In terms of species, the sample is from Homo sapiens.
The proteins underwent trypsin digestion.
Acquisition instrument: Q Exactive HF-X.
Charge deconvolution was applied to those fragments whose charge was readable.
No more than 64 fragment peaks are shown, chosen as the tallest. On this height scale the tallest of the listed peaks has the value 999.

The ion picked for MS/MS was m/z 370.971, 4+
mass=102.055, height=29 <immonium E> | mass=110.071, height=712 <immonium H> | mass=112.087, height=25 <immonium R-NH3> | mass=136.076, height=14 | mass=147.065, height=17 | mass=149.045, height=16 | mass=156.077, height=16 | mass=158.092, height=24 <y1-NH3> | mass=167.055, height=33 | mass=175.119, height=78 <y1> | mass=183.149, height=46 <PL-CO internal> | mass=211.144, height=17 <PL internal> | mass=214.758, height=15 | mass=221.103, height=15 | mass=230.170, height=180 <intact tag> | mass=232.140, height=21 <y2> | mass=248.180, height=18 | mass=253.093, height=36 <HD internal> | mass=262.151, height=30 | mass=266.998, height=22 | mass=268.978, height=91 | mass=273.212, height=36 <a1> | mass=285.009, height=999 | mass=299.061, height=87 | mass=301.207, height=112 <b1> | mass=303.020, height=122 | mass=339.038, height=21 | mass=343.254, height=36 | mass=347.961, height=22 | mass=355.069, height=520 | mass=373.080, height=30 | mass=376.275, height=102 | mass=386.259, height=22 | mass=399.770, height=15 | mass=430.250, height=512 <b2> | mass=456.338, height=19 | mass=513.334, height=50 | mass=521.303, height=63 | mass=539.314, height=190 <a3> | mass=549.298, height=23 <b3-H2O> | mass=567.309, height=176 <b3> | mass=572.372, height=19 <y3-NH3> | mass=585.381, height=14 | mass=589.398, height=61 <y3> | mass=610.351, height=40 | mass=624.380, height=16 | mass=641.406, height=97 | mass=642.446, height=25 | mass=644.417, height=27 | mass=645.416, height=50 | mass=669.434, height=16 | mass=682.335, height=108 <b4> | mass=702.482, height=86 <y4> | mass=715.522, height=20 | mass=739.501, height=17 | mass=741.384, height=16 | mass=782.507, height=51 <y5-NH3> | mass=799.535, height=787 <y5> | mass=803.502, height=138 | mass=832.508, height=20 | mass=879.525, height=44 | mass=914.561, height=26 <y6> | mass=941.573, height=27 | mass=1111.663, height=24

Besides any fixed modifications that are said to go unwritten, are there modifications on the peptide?
Yes, list a TMT 6/10/11-plex tag on the N-terminus and a TMT 6/10/11-plex tag on K7.

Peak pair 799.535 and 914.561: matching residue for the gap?
Observed 115.026, residue mass 115.027, matched to aspartate (D).

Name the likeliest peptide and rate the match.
{"[+229.1629]-AEHDPLK[+229.1629]GR": "99%"}